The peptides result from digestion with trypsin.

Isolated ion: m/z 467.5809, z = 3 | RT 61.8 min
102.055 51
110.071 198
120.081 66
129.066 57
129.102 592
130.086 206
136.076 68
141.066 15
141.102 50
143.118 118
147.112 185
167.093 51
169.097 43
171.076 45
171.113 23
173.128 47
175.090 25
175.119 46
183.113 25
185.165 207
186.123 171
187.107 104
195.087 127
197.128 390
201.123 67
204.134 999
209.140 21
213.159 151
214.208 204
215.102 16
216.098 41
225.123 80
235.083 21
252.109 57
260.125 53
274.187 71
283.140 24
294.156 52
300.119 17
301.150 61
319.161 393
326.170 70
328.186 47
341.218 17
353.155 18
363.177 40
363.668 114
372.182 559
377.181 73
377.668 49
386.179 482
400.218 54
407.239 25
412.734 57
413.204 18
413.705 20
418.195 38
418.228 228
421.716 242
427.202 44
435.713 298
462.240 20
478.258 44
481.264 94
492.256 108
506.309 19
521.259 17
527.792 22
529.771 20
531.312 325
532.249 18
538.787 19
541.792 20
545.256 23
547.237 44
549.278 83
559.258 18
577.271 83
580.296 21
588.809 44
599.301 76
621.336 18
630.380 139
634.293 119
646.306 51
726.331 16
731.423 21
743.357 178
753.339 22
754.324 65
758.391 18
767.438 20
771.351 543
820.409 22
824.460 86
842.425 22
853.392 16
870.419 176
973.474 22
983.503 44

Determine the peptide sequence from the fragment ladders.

The precursor is at m/z 467.5809, its charge is 3+, and its neutral mass is 1399.721 Da.

The y ladder begins at 19.018 (water plus a proton) and is read from the C-terminus:
y1 147.112: +128.094 = K
y2 204.134: +57.022 = G
y3 319.161: +115.027 = D
y4 418.228: +99.067 = V
y5 531.312: +113.084 = L/I
y6 630.380: +99.068 = V
y7 767.438: +137.058 = H
y8 824.460: +57.022 = G
Gap from the last y ion to MH+: 576.27 = a gap (residues unknown)

Starting from a proton (1.007), the b series reads from the N-terminus:
b ion 225.123: +224.116 = a gap (residues unknown)
b ion 326.170: +101.047 = T
b ion 577.271: +251.101 = a gap that fits H + N (order open)
b ion 634.293: +57.022 = G
b ion 771.351: +137.058 = H
b ion 870.419: +99.068 = V
b ion 983.503: +113.084 = L/I

Combined: (224.116 Da)T(251.101 Da)GHVLVDGK. These steps give only the mass of each gap. L stands for leucine or isoleucine, which have the same mass.

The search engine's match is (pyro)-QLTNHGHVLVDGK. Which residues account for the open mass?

(pyro)-QL accounts for the 224.116 gap (calc. 224.116).
NH accounts for the 251.101 gap (calc. 251.102).
Whole peptide: calculated 1399.721 Da, measured 1399.721.

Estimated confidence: 0.99
Peaks accounted for: 110.071 -> imm(H), 129.102 -> y1-H2O, 130.086 -> y1-NH3, 147.112 -> y1, 167.093 -> int(HG-CO), 185.165 -> int(VL-CO), 186.123 -> y2-H2O, 187.107 -> y2-NH3, 195.087 -> int(HG), 197.128 -> a2, 204.134 -> y2, 213.159 -> int(VL), 215.102 -> int(VD), 216.098 -> int(TN), 225.123 -> b2, 252.109 -> int(NH), 294.156 -> int(GHV), 301.150 -> y3-H2O, 319.161 -> y3, 326.170 -> b3, 328.186 -> int(LVD), 353.155 -> int(TNH), 377.668 -> b7-NH3^2+, 386.179 -> b7^2+, 400.218 -> y4-H2O, 407.239 -> int(GHVL), 412.734 -> y8^2+, 418.228 -> y4, 427.202 -> b8-NH3^2+, 435.713 -> b8^2+, 481.264 -> y9^2+, 492.256 -> b9^2+, 529.771 -> y10-NH3^2+, 531.312 -> y5, 541.792 -> b10^2+, 549.278 -> a5, 559.258 -> b5-H2O, 577.271 -> b5, 580.296 -> y11-NH3^2+, 588.809 -> y11^2+, 599.301 -> b11^2+, 630.380 -> y6, 634.293 -> b6, 743.357 -> a7, 753.339 -> b7-H2O, 754.324 -> b7-NH3, 767.438 -> y7, 771.351 -> b7, 824.460 -> y8, 842.425 -> a8, 853.392 -> b8-NH3, 870.419 -> b8, 983.503 -> b9